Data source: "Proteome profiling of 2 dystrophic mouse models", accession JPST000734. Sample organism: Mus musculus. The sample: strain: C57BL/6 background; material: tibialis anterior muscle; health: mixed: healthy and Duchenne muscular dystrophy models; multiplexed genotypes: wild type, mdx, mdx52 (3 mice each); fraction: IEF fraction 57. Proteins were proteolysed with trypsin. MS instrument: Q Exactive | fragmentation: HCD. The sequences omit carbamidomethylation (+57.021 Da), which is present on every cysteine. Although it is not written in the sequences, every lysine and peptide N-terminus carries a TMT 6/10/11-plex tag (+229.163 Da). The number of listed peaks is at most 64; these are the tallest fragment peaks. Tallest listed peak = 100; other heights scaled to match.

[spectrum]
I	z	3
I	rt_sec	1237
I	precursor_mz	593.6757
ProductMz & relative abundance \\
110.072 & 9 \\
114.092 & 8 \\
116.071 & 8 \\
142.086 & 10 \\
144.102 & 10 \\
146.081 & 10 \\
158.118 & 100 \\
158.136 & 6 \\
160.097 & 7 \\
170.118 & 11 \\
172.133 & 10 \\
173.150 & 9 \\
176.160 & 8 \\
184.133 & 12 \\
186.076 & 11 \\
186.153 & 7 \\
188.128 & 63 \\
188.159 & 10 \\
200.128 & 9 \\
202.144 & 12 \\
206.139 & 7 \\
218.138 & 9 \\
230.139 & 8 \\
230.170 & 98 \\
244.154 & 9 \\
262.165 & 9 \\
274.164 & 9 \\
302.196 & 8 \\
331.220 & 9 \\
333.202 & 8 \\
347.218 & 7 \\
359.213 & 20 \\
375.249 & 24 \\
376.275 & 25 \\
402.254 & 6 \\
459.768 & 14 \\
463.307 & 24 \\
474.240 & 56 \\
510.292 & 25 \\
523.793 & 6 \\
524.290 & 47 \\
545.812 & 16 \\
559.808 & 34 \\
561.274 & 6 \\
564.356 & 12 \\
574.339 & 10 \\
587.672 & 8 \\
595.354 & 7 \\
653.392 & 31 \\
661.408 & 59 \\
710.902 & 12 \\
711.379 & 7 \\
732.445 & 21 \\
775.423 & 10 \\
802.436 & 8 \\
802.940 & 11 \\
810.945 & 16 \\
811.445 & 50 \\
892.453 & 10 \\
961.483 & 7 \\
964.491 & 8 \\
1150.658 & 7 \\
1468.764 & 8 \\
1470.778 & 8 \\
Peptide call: EDSKEAPTSK, 0.99
Modifications: only the fixed ones; Calculated mass: 1778.0030 Da; Mass error: +1.3 ppm; Matched intensity: 44%; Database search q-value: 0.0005; Protein: Triadin (Trdn, E9Q9K5); Precursor neutral mass: 1778.005 Da; Order not shown by the fragments: none
Marked peaks: 230.170 [cleaved tag], 274.164 [y3-NH3^2+], 331.220 [a1], 359.213 [b1], 376.275 [y1], 459.768 [b4^2+], 463.307 [y2], 474.240 [b2], 524.290 [b5^2+], 559.808 [b6^2+], 561.274 [b3], 564.356 [y3], 574.339 [SKE internal], 587.672 [precursor-H2O^3+], 653.392 [y8^2+], 661.408 [y4], 710.902 [y9^2+], 732.445 [y5]